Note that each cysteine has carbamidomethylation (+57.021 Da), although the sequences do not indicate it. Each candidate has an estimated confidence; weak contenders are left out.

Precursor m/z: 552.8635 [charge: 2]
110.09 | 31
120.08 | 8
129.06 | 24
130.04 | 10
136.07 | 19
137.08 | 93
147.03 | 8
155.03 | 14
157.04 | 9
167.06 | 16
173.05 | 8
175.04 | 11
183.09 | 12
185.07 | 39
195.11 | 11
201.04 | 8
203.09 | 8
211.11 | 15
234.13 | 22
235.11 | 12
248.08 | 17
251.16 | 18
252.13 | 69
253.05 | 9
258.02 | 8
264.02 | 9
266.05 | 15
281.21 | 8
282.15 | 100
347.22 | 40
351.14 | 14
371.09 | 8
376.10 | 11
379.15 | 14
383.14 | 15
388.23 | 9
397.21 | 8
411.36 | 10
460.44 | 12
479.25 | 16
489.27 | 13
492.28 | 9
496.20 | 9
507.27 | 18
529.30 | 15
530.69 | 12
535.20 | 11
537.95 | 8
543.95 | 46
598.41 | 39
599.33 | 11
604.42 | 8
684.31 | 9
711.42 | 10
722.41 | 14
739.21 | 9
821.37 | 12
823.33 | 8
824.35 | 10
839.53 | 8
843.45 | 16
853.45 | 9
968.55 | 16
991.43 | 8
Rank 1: K[+8.0142]EQIPLK[+8.0142]PK[+8.0142], 99%
Modified residues: a heavy SILAC label on K1, a heavy SILAC label on K7 and a heavy SILAC label on K9
Chemical formula: C32[13C]18H89N7[15N]6O13
Precursor error: -0.4 ppm
Bonds covered: 8 of 8
Protein: Translation initiation factor IF-2, mitochondrial (MTIF2, P46199)
Position in protein: 498-506
Organism: Homo sapiens
Neutral mass: 1103.712 Da
Order not shown by the fragments: none
Ions assigned:
  137.08 y1-H2O
  155.03 y1
  234.13 y2-H2O
  248.08 b2-H2O
  251.16 y4++
  252.13 y2
  266.05 b2
  376.10 b3-H2O
  388.23 y3
  489.27 b4-H2O
  507.27 b4
  543.95 parent-H2O++
  598.41 y5
  599.33 y5 13C
  604.42 b5
  711.42 y6
  839.53 y7
  853.45 b7
  968.55 y8

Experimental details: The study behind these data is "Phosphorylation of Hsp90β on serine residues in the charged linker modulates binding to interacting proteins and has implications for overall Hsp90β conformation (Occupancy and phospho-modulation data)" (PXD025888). Source organism: Homo sapiens. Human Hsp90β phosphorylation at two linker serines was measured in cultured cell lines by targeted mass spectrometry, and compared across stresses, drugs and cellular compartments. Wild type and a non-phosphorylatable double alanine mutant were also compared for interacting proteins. The instrument was Orbitrap Fusion. Expect fragment mass errors of up to 0.5 m/z.